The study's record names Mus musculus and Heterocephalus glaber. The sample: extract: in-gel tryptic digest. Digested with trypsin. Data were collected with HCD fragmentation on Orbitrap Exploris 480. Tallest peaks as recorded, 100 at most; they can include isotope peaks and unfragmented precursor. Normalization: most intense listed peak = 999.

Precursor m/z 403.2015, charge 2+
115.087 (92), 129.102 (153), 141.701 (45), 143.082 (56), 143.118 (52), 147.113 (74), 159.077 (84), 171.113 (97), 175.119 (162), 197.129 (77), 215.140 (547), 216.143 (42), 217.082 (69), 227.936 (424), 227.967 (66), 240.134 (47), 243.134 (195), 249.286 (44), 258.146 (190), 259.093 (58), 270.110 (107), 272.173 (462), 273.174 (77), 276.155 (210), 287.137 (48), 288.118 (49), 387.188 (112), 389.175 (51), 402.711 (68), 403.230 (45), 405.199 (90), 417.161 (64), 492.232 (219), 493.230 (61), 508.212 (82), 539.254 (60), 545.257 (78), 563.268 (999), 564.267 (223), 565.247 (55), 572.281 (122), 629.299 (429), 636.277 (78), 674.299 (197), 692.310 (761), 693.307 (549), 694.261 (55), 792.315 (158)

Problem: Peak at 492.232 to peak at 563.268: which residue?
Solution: Subtraction gives 71.036, which matches the residue mass of alanine (A) (71.037).

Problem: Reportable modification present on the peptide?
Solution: Modifications to report: none.

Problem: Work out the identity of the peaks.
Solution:
mz,ion
147.113,y(1)
276.155,y(2)
405.199,y(3)
492.232,y(4)
563.268,y(5)
692.310,y(6)
243.134,b(2)
129.102,y(1)-H2O
258.146,y(2)-H2O
387.188,y(3)-H2O
545.257,y(5)-H2O
674.299,y(6)-H2O
215.140,a(2)
159.077,internal AS
217.082,internal SE
259.093,internal EE
270.110,internal EAS-H2O
288.118,internal EAS
417.161,internal EASE
216.143,a(2) 13C
564.267,y(5) 13C
693.307,y(6) 13C

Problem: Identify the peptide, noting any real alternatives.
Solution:
1. LEASEEK | 99%

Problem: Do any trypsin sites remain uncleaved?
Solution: Zero missed sites.

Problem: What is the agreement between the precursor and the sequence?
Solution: +2.4 ppm, based on a calculated m/z of 403.2005.

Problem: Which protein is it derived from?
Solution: Histidine--tRNA ligase, cytoplasmic (Hars1, Q61035, Mus musculus), residues 397 to 403 (shared; other genes: 2).